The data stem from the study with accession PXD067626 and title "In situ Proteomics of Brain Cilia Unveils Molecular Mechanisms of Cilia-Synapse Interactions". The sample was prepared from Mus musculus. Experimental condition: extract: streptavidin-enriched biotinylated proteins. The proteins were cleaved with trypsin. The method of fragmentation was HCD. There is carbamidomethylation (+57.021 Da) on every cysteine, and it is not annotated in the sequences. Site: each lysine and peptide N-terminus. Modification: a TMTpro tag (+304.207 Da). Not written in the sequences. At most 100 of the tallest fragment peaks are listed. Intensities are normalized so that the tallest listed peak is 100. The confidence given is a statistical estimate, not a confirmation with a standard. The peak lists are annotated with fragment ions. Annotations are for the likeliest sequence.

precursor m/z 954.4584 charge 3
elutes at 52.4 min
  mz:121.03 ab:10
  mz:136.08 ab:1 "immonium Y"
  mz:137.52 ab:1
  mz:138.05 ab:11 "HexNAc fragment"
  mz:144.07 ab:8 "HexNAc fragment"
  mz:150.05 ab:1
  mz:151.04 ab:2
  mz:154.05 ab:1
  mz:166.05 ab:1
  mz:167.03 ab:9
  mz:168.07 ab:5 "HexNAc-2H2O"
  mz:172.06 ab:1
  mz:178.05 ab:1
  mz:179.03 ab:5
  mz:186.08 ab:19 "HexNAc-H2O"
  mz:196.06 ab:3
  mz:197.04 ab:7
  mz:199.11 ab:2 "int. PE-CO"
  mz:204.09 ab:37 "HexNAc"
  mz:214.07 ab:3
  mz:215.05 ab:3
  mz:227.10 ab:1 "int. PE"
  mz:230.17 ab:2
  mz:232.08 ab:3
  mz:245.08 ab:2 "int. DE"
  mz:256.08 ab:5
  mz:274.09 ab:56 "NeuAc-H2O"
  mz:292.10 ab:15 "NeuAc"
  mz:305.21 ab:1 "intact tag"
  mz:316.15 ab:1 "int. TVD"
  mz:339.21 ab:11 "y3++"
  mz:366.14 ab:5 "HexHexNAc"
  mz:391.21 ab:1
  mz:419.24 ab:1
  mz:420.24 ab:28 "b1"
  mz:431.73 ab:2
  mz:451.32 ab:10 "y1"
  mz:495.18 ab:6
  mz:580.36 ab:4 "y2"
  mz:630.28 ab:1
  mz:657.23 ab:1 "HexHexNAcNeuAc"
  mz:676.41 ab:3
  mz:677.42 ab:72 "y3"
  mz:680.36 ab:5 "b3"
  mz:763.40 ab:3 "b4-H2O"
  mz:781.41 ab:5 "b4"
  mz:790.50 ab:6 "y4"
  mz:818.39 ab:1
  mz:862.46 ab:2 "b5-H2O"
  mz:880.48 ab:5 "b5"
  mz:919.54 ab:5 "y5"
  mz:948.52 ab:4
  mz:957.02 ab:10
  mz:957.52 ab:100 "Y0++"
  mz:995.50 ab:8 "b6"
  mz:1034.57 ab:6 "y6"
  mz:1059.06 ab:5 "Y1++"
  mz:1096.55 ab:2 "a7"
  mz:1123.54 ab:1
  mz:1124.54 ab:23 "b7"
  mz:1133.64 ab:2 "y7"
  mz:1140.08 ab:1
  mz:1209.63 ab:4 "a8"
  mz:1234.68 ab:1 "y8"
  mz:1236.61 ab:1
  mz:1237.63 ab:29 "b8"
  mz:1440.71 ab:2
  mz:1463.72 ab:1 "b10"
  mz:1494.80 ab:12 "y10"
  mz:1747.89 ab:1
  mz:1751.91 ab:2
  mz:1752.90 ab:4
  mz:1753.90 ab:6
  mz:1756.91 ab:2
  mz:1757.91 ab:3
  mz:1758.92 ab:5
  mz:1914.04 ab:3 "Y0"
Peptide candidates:
1. DPYT[Glycan:O-HexNAc1Hex1NeuAc2]VDEIPEK (confidence 90%)
Modified residues: O-linked sugar of composition HexNAc1Hex1NeuAc2 on T4
Molecular formula: C110[13C]14H195N17[15N]4O54
Explained intensity: 82%
Protein match: Versican core protein (Vcan, Q62059)
Position in protein: 698-708
Species: Mus musculus
Precursor neutral mass: 2860.353 Da